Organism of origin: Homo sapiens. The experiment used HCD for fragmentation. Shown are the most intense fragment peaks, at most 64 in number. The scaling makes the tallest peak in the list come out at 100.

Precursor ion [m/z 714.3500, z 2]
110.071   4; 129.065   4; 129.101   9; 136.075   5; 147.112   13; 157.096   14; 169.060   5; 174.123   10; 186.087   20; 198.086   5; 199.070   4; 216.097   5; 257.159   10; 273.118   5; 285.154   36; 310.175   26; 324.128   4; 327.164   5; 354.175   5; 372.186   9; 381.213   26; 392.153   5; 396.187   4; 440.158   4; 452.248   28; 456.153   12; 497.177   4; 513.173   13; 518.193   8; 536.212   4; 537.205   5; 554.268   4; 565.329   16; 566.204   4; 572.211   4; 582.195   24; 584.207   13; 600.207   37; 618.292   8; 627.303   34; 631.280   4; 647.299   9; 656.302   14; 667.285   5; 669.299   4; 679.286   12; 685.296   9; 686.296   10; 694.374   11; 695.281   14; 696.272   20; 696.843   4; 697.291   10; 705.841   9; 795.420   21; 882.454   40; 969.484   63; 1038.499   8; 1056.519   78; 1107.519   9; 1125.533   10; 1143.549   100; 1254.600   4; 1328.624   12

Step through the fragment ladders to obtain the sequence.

Precursor: m/z 714.3500; charge: 2+; neutral mass: 1426.685 Da.

y-ion ladder, read starting at the C-terminus, from H2O plus a proton (19.018):
y1 147.112: +128.094 = K
y2 310.175: +163.063 = Y
y3 381.213: +71.038 = A
y4 452.248: +71.035 = A
y5 565.329: +113.081 = L/I
y6 694.374: +129.045 = E
y7 795.420: +101.046 = T
y8 882.454: +87.034 = S
y9 969.484: +87.030 = S
y10 1056.519: +87.035 = S
y11 1143.549: +87.030 = S
y13 1328.624: +185.075 = possibly A + N, or G + Q
From the end of the y ladder to the whole peptide (MH+): 99.07 = V

b ladder, read from the N-terminal end, beginning with a proton (1.007):
b? 157.096: +156.089 = possibly R, or G + V
b? 285.154: +128.058 = Q
b? 372.186: +87.032 = S

The complement of y 1328.624 lies 57.02 from b 157.096: G

We match the spectrum to VGQSSSSTELAAYK, calculated mass 1426.694 Da. Caveat: nothing in these steps tells L from I.

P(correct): 0.99
Peak annotations:
a2: 129.101
immonium Y: 136.075
y1: 147.112
b2: 157.096
internal GQ: 186.087
internal QS-18: 198.086
internal QS: 216.097
a3: 257.159
internal GQS: 273.118
b3: 285.154
y2: 310.175
b4-18: 354.175
b4: 372.186
y3: 381.213
y4: 452.248
y5: 565.329
y12-18^2+: 627.303
y13-17^2+: 656.302
y6: 694.374
precursor-17^2+: 705.841
y7: 795.420
y8: 882.454
y9: 969.484
y10-18: 1038.499
y10: 1056.519
y11-18: 1125.533
y11: 1143.549
y13: 1328.624